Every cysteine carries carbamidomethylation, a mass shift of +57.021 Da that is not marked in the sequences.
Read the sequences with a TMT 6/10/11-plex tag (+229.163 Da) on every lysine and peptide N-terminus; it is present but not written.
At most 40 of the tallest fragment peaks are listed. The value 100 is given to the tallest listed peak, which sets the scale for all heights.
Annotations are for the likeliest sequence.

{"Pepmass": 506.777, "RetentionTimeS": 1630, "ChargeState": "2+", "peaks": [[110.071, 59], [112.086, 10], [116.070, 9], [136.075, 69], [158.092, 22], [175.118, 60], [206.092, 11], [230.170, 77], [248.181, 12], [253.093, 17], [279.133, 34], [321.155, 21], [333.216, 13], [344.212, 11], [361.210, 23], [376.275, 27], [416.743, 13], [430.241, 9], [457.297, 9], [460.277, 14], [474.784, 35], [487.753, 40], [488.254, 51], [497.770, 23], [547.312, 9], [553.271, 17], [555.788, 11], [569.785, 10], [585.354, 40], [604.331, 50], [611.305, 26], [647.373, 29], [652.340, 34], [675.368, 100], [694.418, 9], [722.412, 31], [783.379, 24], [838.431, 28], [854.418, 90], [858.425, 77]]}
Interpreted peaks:
675.368  b5
230.170  tag ion
136.075  imm(Y)
175.118  y1
604.331  b4
652.340  y6
647.373  a5
838.431  b6
361.210  b1
497.770  parent-H2O^2
158.092  y1-NH3
321.155  y2-NH3
553.271  y5
460.277  b2
333.216  a1
112.086  imm(R-NH3)
547.312  b3
Match: MVSGAYR
ID confidence: 99%
Modifications: only the fixed ones
Calculated monoisotopic mass: 1011.5374 Da
Cleavages seen: 6 of 6
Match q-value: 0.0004
Source protein: Methylmalonyl-CoA mutase, mitochondrial (MMUT, A0ABI7YG47)
Protein positions: 582-588
Species: Felis catus
Measured neutral mass: 1011.539 Da

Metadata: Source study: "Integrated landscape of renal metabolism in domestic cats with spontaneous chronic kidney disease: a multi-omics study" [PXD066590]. organism=Felis catus. Sample details: material: kidney cortex. The peptides come from proteins digested with trypsin. The peptides were measured on Orbitrap Fusion Lumos.